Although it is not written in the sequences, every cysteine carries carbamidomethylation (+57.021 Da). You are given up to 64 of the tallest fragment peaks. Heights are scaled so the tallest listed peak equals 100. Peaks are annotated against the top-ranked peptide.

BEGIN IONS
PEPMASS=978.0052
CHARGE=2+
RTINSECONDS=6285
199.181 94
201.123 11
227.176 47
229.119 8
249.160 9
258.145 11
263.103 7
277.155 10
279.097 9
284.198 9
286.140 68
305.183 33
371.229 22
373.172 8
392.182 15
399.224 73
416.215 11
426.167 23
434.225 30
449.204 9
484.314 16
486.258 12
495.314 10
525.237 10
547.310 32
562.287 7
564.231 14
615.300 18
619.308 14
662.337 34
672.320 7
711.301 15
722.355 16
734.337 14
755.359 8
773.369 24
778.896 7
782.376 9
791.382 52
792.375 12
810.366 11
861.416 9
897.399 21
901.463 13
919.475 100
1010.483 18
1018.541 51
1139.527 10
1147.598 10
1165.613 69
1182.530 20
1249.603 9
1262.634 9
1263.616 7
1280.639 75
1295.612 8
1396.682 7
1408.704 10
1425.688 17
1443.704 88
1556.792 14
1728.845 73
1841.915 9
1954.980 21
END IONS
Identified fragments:
y3 305.183
y4 434.225
y5 547.310
y6 662.337
y7 791.382
y8 919.475
y9 1018.541
y10 1165.613
y11 1280.639
y12 1443.704
y12++ 722.355
y13 1556.792
y13++ 778.896
y15 1728.845
y16 1841.915
b2 227.176
b3 284.198
b4 399.224
b12 1408.704
y4-H2O 416.215
y7-H2O 773.369
y8-H2O 901.463
y11-H2O 1262.634
y11-NH3 1263.616
y12-H2O 1425.688
b10-NH3 1147.598
a2 199.181
a4 371.229
internal DI-CO 201.123
internal DI 229.119
internal IY-CO 249.160
internal KE 258.145
internal DF 263.103
internal IY 277.155
internal YD 279.097
internal IGD 286.140
internal KED 373.172
internal DIY 392.182
internal YDF 426.167
internal GDIY 449.204
internal KEDI 486.258
internal YDFV 525.237
Sequence: LIGDIYDFVKEDIEGTK
Conf.: very high, 99%
Explained intensity: 82% | Cleavages seen: 14 of 16 | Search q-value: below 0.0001 | Source protein: Uncharacterized protein (g.16029, A0A1B6GEX7) | Precursor neutral mass: 1953.996 Da | Residues the ladder does not order: G15-K17

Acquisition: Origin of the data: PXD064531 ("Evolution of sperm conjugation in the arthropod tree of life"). Sample conditions: organism: Cuerna striata; material: spermatostyles (pooled from several males); extract: SDS-PAGE gel slice, in-gel tryptic digest; fraction: gel slice 2. The digesting enzyme was trypsin. Acquisition instrument: Orbitrap Fusion Lumos.